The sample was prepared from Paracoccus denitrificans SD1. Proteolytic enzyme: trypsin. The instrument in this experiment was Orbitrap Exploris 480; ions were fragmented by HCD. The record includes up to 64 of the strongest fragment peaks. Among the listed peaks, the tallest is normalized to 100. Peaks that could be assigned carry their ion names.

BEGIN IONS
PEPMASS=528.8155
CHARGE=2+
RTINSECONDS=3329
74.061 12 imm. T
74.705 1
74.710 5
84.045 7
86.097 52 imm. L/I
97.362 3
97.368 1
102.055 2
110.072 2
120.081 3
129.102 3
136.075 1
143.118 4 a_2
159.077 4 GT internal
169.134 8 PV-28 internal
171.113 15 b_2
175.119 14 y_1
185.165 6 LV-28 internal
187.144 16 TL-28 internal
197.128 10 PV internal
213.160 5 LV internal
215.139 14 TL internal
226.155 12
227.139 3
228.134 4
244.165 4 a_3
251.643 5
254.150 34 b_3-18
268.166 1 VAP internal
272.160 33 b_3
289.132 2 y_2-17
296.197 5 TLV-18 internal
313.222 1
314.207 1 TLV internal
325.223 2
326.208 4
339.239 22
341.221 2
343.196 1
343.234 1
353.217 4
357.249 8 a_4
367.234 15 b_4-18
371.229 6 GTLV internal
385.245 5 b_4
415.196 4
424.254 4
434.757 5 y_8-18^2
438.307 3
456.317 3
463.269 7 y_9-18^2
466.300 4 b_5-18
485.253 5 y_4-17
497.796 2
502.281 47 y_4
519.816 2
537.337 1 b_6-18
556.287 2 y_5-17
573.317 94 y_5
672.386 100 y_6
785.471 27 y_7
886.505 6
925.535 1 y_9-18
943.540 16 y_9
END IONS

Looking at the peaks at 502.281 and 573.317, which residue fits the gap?
A gap of 71.036 fits alanine (A), residue mass 71.037.

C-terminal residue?
Arginine (R)

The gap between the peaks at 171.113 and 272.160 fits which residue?
Gap 101.047: threonine (T), residue mass 101.048.

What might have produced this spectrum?
LGTLVAPVMR
Chance of being right: 99%

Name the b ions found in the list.
b2, b3 and b4.